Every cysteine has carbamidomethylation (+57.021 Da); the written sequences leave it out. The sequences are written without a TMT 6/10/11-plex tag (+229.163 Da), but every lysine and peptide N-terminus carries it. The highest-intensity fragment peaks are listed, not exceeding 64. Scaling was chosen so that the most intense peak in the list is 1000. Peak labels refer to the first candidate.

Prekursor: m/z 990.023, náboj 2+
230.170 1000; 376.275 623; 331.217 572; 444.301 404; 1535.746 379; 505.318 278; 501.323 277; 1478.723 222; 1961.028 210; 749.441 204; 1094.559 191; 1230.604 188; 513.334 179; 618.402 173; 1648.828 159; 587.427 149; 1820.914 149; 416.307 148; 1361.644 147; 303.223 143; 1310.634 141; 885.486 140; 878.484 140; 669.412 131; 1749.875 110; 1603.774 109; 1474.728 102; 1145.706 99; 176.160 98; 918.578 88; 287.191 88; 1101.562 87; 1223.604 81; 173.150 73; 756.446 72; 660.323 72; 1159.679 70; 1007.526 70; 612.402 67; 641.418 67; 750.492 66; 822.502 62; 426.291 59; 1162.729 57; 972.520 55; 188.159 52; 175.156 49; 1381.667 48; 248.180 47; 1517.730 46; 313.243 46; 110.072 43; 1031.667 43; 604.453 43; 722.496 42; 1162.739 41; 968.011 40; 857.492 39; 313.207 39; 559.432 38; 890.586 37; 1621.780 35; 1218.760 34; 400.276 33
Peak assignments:
376.275: y1 +K
505.318: y2 +E
618.402: y3 +I
749.441: y4 +M
878.484: y5 +E
1007.526: y6 +E
1094.559: y7 +S
1223.604: y8 +E
1310.634: y9 +S
1381.667: y10 +A
1478.723: y11 +P
1535.746: y12 +G
1648.828: y13 +I
331.217: b1 +T
444.301: b2 +I
501.323: b3 +G
669.412: b5 +PA
756.446: b6 +S
885.486: b7 +E
972.520: b8 +S
1101.562: b9 +E
1230.604: b10 +E
1361.644: b11 +M
1474.728: b12 +I
1603.774: b13 +E
1517.730: y12-H2O
426.291: b2-H2O
303.223: a1
416.307: a2
641.418: a5
857.492: a7
230.170: whole tag
Hits:
- TIGPASESEEMIEK	0.99
Mods: only the fixed ones
Formula: C79[13C]8H145N17[15N]2O30S
Monoisotopic mass: 1978.0335 Da
Bond coverage: 13 of 13
Protein: Pyruvate kinase (pyk, Q99TG5)
Species: Staphylococcus aureus
Specificity: one end was not made by the enzyme
Order not shown by the fragments: none

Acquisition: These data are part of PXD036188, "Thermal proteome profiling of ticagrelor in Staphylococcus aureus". Sample organism: Staphylococcus aureus. The sample: tmt mix: ticagrelor doses and temperatures (2D thermal proteome profiling). Digestion: trypsin. The data come from Q Exactive.